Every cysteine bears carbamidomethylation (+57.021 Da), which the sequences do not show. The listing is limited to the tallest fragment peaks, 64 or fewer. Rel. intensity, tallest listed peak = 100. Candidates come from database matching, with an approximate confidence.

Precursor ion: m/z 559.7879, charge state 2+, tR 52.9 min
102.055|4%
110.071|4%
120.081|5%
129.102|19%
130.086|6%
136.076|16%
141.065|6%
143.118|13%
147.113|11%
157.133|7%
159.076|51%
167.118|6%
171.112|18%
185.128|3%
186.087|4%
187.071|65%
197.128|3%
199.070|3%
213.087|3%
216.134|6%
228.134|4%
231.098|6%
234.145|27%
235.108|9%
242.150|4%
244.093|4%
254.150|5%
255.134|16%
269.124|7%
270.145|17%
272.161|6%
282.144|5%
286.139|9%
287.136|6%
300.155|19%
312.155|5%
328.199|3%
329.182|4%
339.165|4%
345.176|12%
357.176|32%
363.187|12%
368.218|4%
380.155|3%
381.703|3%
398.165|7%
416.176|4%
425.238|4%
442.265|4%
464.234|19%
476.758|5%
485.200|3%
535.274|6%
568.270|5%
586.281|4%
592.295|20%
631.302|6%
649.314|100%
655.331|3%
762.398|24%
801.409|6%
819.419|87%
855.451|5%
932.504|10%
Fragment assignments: imm(E) (102.055), y1-H2O+ (129.102), y1-NH3+ (130.086), internal LG-CO (143.118), y1+ (147.113), internal AL-CO (157.133), a2+ (159.076), internal LG (171.112), internal AL (185.128), internal GGA (186.087), b2+ (187.071), internal TE-H2O (213.087), y2-H2O+ (216.134), internal GLG (228.134), internal TE (231.098), y2+ (234.145), internal ALG (242.150), a3+ (272.161), b3-H2O+ (282.144), internal GGAT (287.136), b3+ (300.155), a4+ (329.182), b4-H2O+ (339.165), y3-H2O+ (345.176), b4+ (357.176), y3+ (363.187), y8++ (381.703), y4+ (464.234), y5+ (535.274), y6+ (592.295), y7-H2O+ (631.302), y7+ (649.314), y8+ (762.398), y9-H2O+ (801.409), y9+ (819.419), y10+ (932.504)
Proposed sequence: DALGLGGATESK [firm, 99%]
Mods: none | Calculated mass: 1117.5615 Da | Backbone bonds with an ion: 10 of 11 | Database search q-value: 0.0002 | From protein: Uncharacterized protein (D9Q98_004762, A0A9D4YXR7) | Protein's organism: Chlorella vulgaris | Order not fixed by the main ion series: D1-A2

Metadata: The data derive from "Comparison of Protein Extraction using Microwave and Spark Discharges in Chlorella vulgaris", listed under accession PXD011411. Species: Chlorella vulgaris. Sample details: material: whole cells; treatment: spark discharge; extract: pellet; time: directly processed. Enzymatic digestion was performed using trypsin. Instrument: Q Exactive, HCD.